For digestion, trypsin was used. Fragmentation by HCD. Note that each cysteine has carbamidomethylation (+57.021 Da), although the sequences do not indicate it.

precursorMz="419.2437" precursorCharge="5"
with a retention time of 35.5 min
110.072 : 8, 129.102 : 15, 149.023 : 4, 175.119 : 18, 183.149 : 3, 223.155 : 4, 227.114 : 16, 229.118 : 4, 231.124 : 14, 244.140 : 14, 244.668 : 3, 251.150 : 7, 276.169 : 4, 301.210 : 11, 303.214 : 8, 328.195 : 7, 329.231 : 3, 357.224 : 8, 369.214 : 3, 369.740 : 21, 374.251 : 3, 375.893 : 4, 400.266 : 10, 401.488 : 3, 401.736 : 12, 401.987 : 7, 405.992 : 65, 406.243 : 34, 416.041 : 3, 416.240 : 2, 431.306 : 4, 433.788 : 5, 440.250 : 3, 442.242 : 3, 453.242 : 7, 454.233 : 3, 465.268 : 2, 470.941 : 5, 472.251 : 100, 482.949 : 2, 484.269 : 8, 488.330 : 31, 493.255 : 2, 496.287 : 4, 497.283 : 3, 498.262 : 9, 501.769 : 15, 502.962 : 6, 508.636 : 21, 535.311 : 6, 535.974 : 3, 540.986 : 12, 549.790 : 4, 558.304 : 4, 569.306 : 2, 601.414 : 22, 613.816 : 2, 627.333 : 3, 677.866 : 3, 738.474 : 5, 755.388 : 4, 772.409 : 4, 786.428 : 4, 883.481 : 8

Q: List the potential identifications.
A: SRLDPLREMQKHLGKKR
Match probability: 0.99
Lower-ranked matches: none close

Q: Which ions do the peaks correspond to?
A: 110.07 (H immonium) | 175.12 (y1) | 223.16 (int. HL-CO) | 227.11 (b2-NH3) | 229.12 (int. LD) | 244.14 (b2) | 244.67 (y4²⁺) | 251.15 (int. HL) | 301.21 (y5²⁺) | 303.21 (y2) | 329.23 (a3) | 357.22 (b3) | 369.74 (y6²⁺) | 375.89 (y9³⁺) | 431.31 (y3) | 433.79 (y7²⁺) | 470.94 (y11³⁺) | 472.25 (b4) | 484.27 (b8²⁺) | 488.33 (y4) | 496.29 (int. PLRE) | 508.64 (y12³⁺) | 540.99 (y13³⁺) | 549.79 (b9²⁺) | 569.31 (b5) | 601.41 (y5) | 613.82 (b10²⁺) | 677.87 (b11²⁺) | 738.47 (y6) | 755.39 (int. PLREMQ)